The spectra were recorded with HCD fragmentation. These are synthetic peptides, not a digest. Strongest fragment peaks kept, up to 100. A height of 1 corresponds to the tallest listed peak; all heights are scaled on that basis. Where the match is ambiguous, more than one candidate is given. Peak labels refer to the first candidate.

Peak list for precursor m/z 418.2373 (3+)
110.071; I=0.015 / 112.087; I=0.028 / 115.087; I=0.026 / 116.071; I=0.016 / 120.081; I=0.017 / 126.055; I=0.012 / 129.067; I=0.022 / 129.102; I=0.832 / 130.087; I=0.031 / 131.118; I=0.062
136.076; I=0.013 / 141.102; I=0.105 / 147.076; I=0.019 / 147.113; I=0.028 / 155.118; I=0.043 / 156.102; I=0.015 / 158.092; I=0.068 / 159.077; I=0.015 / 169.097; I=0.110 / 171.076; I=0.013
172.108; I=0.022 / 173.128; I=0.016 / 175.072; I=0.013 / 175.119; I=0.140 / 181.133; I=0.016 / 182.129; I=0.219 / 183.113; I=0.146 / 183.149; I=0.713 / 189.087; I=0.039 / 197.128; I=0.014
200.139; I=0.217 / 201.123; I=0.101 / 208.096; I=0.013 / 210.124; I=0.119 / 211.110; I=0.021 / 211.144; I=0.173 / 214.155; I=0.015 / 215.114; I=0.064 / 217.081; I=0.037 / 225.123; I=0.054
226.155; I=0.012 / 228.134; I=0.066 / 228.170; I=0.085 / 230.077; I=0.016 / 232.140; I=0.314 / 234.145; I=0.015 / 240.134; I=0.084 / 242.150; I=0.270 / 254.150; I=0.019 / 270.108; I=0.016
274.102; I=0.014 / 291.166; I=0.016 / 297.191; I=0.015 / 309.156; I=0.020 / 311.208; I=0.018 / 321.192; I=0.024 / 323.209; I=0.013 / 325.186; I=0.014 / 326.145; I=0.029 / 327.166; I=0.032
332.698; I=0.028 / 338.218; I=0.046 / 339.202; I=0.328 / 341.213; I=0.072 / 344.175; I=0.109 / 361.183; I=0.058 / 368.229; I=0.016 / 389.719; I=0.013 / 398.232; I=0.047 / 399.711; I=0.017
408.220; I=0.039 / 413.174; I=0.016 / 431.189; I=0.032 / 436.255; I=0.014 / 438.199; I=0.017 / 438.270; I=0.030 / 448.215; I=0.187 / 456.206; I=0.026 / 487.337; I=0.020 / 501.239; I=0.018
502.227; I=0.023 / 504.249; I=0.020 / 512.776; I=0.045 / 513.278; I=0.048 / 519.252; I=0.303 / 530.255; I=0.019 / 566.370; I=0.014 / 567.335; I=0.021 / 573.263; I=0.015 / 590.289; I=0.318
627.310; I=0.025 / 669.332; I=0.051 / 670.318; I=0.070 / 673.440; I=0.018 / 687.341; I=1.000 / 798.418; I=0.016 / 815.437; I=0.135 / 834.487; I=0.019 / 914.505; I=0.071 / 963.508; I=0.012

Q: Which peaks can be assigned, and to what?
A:
175.119,y1
232.140,y2
361.183,y3
448.215,y4
519.252,y5
590.289,y6
687.341,y7
344.175,y7++
815.437,y8
408.220,y8++
914.505,y9
211.144,b2
339.202,b3
438.270,b4
566.370,b5
158.092,y1-NH3
215.114,y2-NH3
431.189,y4-NH3
501.239,y5-H2O
502.227,y5-NH3
573.263,y6-NH3
669.332,y7-H2O
670.318,y7-NH3
798.418,y8-NH3
399.711,y8-NH3++
512.776,y10-H2O++
321.192,b3-H2O
323.209,b6-H2O++
183.149,a2
311.208,a3
141.102,internal PA-CO
159.077,internal AS
169.097,internal PA
189.087,internal SE-CO
200.139,internal QV-CO
214.155,internal IQ-CO
217.081,internal SE
226.155,internal KP
228.134,internal QV
228.170,internal VK
240.134,internal PAA
242.150,internal IQ
274.102,internal SEG
297.191,internal KPA
327.166,internal PAAS
368.229,internal KPAA
456.206,internal PAASE
112.087,imm R-NH3
513.278,y10-H2O++ 13C

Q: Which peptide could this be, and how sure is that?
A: PIQVKPAASEGR
Match probability: 0.99

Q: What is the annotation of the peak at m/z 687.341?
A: At m/z 687.341 the ion is y7, which denotes the last 7 residues (PAASEGR), charge 1+.

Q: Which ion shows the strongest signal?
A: The peak at m/z 687.341 is assigned to y7, which represents the last 7 residues (PAASEGR), charge 1+.

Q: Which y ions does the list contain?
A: y1, y2, y3, y4, y5, y6, y7, y8 and y9.